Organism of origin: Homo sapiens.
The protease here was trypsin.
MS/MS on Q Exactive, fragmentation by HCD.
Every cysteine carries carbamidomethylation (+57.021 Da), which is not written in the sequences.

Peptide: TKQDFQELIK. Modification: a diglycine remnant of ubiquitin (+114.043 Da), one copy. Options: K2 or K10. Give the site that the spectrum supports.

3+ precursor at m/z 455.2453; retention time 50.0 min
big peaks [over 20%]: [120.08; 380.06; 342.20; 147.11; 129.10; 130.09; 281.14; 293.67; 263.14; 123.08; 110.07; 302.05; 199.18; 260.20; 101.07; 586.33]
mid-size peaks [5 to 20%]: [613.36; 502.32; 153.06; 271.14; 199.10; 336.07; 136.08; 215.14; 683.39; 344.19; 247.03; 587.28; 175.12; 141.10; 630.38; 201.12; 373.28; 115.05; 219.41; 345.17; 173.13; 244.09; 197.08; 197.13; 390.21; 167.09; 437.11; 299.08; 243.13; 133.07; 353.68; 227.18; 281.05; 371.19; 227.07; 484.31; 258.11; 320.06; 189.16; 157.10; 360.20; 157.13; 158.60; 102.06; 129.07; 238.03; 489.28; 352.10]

With the modification at K2, the peptide reads TK[+114.0429]QDFQELIK. The modification must be on K2, not on K10, to fit y1 at 147.11, y2 at 260.20 and y4 at 502.32.

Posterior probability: 0.99
Assignments: y1 (147.11); y2 (260.20); y3 (373.28); y4 (502.32); y5 (630.38); b2 (344.19); b4 (587.28); y1-H2O (129.10); y1-NH3 (130.09); y4-H2O (484.31); y5-NH3 (613.36); internal QEL (371.19); imm. Q (101.07); imm. E (102.06); imm. F (120.08)